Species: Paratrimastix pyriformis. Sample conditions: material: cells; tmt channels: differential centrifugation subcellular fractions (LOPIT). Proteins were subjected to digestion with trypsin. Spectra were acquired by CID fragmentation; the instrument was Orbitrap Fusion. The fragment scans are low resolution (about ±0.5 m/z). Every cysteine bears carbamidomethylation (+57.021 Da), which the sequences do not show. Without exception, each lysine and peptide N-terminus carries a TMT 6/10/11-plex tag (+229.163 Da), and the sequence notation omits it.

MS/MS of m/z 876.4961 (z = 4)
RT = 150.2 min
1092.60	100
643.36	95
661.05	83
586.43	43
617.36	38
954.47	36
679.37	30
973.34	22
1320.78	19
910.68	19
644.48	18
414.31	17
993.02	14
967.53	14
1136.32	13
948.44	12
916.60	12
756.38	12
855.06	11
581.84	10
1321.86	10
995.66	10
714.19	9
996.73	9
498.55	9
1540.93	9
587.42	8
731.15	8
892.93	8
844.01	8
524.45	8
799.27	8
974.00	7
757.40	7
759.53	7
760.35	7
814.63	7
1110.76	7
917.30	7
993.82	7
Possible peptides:
1. ALPPAPAEADASPTPAPAPVSALADPAALGPLK - fairly confident, 90%
Chemical formula: C154[13C]8H262N36[15N]2O47
Monoisotopic mass: 3501.9489 Da
Precursor error: +1.8 ppm
Backbone bonds with an ion: 14 of 32
Protein match: ATP-dependent RNA helicase DEAH13 (PAPYR_4964, A0ABQ8UIW9)
Protein's organism: Paratrimastix pyriformis
Neutral mass: 3501.955 Da
Interpreted peaks:
- 414.31: b2
- 498.55: y8(2+)
- 524.45: b9(2+)
- 581.84: b10(2+)
- 586.43: y3
- 587.42: y3+i
- 617.36: b11(2+)
- 643.36: y4
- 644.48: y4+i
- 661.05: b12(2+)
- 679.37: b5
- 756.38: y5
- 757.40: y5+i
- 844.01: b16(2+)
- 892.93: b17(2+)
- 967.53: b19-H2O(2+)
- 993.02: y19(2+)
- 995.66: y8
- 1092.60: y21(2+)
- 1110.76: y9
- 1320.78: b12
- 1321.86: b12+i